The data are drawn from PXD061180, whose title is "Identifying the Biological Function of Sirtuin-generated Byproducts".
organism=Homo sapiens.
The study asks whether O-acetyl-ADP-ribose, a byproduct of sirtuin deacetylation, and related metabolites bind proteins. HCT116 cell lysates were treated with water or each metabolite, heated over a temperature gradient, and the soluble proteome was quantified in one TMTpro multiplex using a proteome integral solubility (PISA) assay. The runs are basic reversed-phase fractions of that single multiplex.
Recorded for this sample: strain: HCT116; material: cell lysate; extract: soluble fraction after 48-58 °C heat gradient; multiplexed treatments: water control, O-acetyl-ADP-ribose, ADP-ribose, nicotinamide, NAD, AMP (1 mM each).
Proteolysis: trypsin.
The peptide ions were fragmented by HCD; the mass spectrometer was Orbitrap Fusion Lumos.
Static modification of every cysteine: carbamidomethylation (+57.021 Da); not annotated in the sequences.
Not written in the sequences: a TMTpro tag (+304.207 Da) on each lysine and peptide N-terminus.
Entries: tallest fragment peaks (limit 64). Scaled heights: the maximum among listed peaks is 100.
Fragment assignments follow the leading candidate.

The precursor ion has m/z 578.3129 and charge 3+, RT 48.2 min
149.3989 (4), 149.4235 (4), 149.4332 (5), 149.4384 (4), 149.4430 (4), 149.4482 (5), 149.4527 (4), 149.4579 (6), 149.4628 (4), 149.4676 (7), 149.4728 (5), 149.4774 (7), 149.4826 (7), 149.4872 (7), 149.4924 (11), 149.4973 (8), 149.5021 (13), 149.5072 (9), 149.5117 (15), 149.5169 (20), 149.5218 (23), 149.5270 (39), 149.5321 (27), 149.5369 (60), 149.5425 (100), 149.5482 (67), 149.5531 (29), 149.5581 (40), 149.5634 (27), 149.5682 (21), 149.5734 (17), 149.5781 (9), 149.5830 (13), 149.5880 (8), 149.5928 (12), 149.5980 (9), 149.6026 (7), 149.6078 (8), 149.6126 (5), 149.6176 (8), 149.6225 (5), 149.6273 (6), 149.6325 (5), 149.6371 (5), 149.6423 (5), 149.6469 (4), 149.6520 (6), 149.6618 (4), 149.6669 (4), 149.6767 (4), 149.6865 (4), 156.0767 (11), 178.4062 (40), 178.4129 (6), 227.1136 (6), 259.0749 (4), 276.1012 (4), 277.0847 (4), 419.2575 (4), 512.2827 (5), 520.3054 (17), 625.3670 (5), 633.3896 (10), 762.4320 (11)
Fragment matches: 156.08 [y1 +H] | 227.11 [y2 +A] | 512.28 [y5 +TAL] | 625.37 [y6 +I] | 419.26 [b1 +N] | 520.31 [b2 +T] | 633.39 [b3 +I] | 762.43 [b4 +E]
First choice: NTIEM[+15.9949]QAITALAH
Conf.: 0.70
Could also be: something else 0.30